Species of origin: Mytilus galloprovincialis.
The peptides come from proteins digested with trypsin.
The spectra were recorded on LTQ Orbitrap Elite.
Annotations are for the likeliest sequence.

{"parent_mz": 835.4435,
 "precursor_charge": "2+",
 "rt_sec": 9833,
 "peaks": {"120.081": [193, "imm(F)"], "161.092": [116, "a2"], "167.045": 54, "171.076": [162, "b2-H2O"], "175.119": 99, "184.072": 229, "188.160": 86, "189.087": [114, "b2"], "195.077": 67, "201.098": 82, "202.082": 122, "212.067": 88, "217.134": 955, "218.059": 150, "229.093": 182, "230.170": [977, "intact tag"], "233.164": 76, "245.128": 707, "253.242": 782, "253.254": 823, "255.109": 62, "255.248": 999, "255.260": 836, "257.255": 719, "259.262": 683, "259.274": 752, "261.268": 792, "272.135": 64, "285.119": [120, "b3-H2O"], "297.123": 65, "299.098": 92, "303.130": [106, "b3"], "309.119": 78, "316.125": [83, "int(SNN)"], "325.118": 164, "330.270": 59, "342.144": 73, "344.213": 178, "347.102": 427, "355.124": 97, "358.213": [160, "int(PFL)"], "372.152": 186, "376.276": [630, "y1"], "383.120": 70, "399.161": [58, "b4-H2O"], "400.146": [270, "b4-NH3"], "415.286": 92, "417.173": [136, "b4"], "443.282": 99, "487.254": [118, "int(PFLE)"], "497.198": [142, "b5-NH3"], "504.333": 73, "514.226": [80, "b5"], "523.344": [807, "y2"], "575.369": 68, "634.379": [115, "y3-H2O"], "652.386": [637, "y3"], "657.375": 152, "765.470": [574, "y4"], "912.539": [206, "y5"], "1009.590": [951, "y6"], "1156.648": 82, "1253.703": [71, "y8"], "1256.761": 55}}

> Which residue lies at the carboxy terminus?
Lysine, K.

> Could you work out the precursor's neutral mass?
The value is 1668.872 Da, the product of (m/z − 1.00728) and 2.

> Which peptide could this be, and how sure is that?
TSNNPFPFLEFK(+229.16) (confidence 0.99)

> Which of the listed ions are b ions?
b2, b3, b4 and b5.

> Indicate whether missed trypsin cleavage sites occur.
No.